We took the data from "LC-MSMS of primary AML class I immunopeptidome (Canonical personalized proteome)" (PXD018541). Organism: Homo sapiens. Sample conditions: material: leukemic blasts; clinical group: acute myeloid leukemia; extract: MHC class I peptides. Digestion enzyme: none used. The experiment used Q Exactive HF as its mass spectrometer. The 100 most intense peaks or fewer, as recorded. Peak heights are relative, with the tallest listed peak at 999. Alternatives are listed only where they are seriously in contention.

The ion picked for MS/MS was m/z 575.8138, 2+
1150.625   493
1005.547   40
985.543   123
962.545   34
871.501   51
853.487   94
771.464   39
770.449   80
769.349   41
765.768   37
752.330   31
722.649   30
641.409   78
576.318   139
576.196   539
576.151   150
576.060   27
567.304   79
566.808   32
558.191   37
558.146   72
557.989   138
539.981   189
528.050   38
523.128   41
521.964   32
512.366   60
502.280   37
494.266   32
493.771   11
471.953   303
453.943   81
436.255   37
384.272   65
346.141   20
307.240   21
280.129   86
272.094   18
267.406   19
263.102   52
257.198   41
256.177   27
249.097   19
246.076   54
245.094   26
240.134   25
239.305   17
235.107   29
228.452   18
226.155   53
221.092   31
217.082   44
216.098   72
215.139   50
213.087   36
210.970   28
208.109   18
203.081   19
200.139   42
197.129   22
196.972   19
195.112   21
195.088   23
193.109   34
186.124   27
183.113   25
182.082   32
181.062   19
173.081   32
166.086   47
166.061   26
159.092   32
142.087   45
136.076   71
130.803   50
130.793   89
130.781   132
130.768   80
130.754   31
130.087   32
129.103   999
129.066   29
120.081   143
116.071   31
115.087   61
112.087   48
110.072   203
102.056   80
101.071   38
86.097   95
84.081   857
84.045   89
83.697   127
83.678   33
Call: RVKKEETNF
Probability correct: 0.90
Monoisotopic mass: 1149.6142 Da
Intensity explained: 33%
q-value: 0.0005
Protein: Zinc finger protein 445 (ZNF445, P59923)
Organism: Homo sapiens
Observed mass: 1149.613 Da
Residues the ladder does not order: R1-V2
Peak annotations: 84.05 is immonium E-H2O | 84.08 is immonium K-NH3 | 102.06 is immonium E | 112.09 is immonium R-NH3 | 120.08 is immonium F | 166.09 is y1 | 256.18 is b2 | 263.10 is y2-NH3 | 280.13 is y2 | 384.27 is b3 | 436.26 is b7²⁺ | 512.37 is b4 | 566.81 is precursor-H2O²⁺ | 567.30 is precursor-NH3²⁺ | 641.41 is b5 | 770.45 is b6 | 853.49 is b7-H2O | 871.50 is b7 | 985.54 is b8 | 1150.63 is precursor